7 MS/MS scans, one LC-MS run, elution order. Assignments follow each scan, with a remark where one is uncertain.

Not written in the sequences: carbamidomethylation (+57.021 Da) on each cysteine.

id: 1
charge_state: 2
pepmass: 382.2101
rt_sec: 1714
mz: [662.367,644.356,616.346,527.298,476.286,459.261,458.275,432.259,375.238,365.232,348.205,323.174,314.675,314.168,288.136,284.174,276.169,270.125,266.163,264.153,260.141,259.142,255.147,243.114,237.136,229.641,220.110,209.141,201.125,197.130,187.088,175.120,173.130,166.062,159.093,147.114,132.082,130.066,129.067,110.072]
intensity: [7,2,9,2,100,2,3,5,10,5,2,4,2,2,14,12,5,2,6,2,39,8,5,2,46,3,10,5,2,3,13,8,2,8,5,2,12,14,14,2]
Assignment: TWTVTR - firm, 99%
Calculated mass: 762.4024 Da | Order not fixed by the main ion series: none
What each peak is:
159.09  imm. W
173.13  int TV-CO
175.12  y1
201.13  int TV
229.64  y4-H2O++
259.14  y2-NH3
260.14  a2
270.13  b2-H2O
276.17  y2
288.14  b2
323.17  y5-NH3++
375.24  y3
458.28  y4-H2O
459.26  y4-NH3
476.29  y4
644.36  y5-H2O
662.37  y5

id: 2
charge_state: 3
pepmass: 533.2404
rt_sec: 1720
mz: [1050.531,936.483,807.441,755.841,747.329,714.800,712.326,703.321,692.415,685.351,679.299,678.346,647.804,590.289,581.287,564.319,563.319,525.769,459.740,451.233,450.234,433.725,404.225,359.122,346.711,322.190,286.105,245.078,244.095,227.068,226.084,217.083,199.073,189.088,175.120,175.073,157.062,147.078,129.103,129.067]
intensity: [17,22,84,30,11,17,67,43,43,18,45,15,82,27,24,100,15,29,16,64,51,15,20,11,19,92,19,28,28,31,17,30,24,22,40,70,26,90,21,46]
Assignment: SSEDENEN(+0.98)KIEFR - firm, 99%
Calculated mass: 1596.6904 Da | Order not fixed by the main ion series: none
What each peak is:
147.08  a2
157.06  b2-H2O
175.07  b2
175.12  y1
189.09  int SE-CO
199.07  int SE-H2O
217.08  int SE
226.08  int EN-H2O
227.07  int ED-H2O
244.10  int EN
245.08  int ED
286.11  b3-H2O
322.19  y2
346.71  y5++
359.12  int DEN
404.23  y6++
451.23  y3
459.74  y7-H2O++
525.77  y8++
564.32  y4
581.29  y9-H2O++
590.29  y9++
647.80  y10++
692.42  y5
703.32  y11-H2O++
712.33  y11++
747.33  y12-NH3++
755.84  y12++
807.44  y6
936.48  y7
1050.53  y8

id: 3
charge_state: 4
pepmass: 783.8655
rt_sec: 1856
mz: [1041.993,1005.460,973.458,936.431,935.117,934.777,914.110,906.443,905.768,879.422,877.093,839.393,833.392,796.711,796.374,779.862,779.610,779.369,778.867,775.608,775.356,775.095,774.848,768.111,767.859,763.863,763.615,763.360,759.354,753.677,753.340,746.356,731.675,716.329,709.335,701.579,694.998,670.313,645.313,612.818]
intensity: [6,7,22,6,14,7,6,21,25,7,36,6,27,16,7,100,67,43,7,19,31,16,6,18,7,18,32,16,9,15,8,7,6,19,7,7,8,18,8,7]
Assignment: ESNSSLQLQHHDTTHEAATYGSM(+15.99)RPYR - tentative, 60%; or other - tentative, 40%
What each peak is:
670.31  y17+++
709.34  y12++
779.37  precursor-H2O++++
779.61  precursor-NH3++++
779.86  precursor-NH3++++ iso1
796.37  y20+++
796.71  y20+++ iso1
905.77  y23+++
934.78  y24+++
935.12  y24+++ iso1
936.43  y16++

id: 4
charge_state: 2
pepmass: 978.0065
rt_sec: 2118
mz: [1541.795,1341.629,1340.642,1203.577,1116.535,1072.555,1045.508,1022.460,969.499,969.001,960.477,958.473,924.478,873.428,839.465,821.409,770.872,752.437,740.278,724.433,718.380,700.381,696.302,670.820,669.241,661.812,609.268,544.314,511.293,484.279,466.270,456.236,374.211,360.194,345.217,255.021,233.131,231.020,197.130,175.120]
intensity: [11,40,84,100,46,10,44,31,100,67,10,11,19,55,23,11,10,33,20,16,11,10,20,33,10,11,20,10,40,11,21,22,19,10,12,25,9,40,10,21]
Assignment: ISLTSLHSASSNTSLSGHR - firm, 99%
Calculated mass: 1953.9868 Da | Order not fixed by the main ion series: I1-L3, S5-L6, S11-L15, S16-H18
What each peak is:
175.12  y1
456.24  y4
484.28  b5-H2O
661.81  y13-H2O++
670.82  y13++
752.44  b7
770.87  y15++
821.41  y16++
839.47  b8
958.47  y9
969.00  precursor-H2O++
969.50  precursor-NH3++
1045.51  y10
1116.54  y11
1203.58  y12
1340.64  y13

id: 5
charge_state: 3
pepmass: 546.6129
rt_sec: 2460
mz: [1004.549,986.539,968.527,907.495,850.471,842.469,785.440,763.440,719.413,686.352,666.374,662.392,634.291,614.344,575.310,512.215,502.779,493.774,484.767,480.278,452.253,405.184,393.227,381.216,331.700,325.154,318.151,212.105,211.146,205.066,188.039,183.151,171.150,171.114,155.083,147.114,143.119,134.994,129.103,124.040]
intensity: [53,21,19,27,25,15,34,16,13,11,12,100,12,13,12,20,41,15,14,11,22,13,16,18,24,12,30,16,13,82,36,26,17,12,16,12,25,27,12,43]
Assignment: GM(+15.99)ISTQPGSTPLASFK - firm, 99%
Calculated mass: 1636.8131 Da | Order not fixed by the main ion series: G1-M2, T5-Q6, P11-L12, S14-F15
What each peak is:
129.10  y1-H2O
147.11  y1
155.08  int PG
183.15  int PL-CO
205.07  b2
211.15  int PL
318.15  b3
331.70  y6++
381.22  y3
405.18  b4
452.25  y4
493.77  y10-H2O++
502.78  y10++
634.29  b6
662.39  y6
763.44  y7
850.47  y8
907.50  y9
986.54  y10-H2O
1004.55  y10

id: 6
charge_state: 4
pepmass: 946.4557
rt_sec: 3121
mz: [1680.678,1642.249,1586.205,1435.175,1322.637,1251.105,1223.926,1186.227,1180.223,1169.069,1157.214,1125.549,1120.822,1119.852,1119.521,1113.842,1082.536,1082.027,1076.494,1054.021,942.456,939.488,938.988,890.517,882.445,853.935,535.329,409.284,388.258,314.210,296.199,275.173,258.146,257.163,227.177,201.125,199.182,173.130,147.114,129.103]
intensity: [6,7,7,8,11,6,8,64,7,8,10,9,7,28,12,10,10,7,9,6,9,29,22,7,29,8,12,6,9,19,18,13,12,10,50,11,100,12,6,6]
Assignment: ILSLEETESHGSYSSGNDIGPFGERDDQQVFIQK - firm, 99%
Calculated mass: 3781.7707 Da | Order not fixed by the main ion series: E6-H10, G11-Y13, G16-D18, P21-D27, Q28-V30
What each peak is:
129.10  y1-H2O
147.11  y1
173.13  int LS-CO
199.18  a2
201.13  int LS
227.18  b2
257.16  y2-H2O
258.15  y2-NH3
275.17  y2
296.20  b3-H2O
314.21  b3
388.26  y3
409.28  b4-H2O
535.33  y4
853.94  y14++
882.45  y15++
890.52  y7
938.99  y16++
939.49  y16++ iso1
1076.49  y29+++
1082.03  y19++
1082.54  y19++ iso1
1119.52  y30+++
1119.85  y30+++ iso1
1125.55  y20++
1157.21  y31+++
1169.07  y21++
1186.23  y32+++
1322.64  y24++

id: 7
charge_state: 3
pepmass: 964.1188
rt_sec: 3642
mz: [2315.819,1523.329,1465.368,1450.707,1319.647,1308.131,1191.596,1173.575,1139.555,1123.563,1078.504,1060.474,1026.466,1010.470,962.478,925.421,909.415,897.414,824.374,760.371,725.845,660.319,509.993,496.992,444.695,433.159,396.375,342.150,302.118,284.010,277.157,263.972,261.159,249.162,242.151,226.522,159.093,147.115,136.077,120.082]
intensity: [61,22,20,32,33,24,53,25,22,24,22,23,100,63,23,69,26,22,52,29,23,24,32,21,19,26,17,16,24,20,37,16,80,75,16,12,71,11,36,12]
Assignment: YLFTGHTNGSIQMWDLTTAM(+15.99)DMVNK - tentative, 50%; or YLFTGHTNGSIQMWDLTTAMDM(+15.99)VNK - tentative, 40%
What each peak is (best match):
120.08  imm. F
136.08  imm. Y
147.12  y1
159.09  imm. W
242.15  int IQ
249.16  a2
261.16  y2
277.16  b2
302.12  int WD
433.16  int MWD
660.32  b12++
725.85  b13++
760.37  y7-CH4SO
824.37  y7
925.42  y8
1026.47  y9
1078.50  b10
1139.56  y10
1173.58  b11-H2O
1191.60  b11
1319.65  b12
1450.71  b13

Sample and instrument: Taxon: Homo sapiens. The protease here was trypsin. The peptide ions were fragmented by HCD.